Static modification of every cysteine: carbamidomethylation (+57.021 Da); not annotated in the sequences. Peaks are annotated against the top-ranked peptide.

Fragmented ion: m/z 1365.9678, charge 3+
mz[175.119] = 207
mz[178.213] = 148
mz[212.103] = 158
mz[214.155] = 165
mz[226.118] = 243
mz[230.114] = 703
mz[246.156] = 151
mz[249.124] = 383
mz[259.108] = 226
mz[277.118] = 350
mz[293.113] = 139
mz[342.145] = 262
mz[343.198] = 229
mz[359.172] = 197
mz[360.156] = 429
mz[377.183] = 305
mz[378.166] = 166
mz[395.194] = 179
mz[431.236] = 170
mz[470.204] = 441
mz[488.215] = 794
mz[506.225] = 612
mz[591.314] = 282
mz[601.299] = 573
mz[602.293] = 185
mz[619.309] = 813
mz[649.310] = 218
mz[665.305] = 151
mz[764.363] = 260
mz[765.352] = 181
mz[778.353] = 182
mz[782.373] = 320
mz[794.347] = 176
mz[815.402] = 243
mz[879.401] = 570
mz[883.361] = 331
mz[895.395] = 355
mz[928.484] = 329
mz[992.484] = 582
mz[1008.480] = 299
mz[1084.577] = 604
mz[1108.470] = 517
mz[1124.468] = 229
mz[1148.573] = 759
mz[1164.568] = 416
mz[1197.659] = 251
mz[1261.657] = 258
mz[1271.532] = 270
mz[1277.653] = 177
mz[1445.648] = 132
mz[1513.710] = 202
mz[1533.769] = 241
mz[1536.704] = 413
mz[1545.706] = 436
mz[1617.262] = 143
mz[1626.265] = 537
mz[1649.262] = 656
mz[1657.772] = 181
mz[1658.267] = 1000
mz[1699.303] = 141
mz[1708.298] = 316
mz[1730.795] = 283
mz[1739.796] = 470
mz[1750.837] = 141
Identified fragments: no assignments
Proposed sequence: none found

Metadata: Sample: Borreliella burgdorferi.